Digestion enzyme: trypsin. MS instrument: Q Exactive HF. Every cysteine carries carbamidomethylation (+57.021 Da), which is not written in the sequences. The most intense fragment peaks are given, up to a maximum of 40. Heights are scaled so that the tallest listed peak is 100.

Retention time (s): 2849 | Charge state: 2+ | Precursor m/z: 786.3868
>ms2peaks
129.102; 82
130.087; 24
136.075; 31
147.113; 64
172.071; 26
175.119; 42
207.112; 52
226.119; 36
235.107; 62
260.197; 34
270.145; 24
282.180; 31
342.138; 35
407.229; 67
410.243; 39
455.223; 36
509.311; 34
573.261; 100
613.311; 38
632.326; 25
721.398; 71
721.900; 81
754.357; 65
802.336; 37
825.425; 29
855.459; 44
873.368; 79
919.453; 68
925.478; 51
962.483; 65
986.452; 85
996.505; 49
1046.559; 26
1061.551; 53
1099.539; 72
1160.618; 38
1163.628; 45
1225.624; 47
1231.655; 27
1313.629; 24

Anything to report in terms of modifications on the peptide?
The answer is no.

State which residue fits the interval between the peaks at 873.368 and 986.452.
The separation is 113.084, consistent with leucine or isoleucine (L/I) at residue mass 113.084.

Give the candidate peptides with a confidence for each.
NGSTIILANDPDADR [0.99]

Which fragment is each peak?
b(2)	172.071
y(1)	175.119
b(4)-H2O	342.138
b(5)-H2O	455.223
y(5)	573.261
y(7)	802.336
y(8)	873.368
y(9)	986.452
y(10)	1099.539
Probably mixed in: GAPLAVVHFRDPYK, 2+, precursor 785.43. Ions: y(1) 147.113, b(3) 226.119, y(3) 407.229, b(6) 509.311, y(6) 825.425, y(7) 962.483, y(8) 1061.551, y(9) 1160.618, b(11) 1163.628, y(10) 1231.655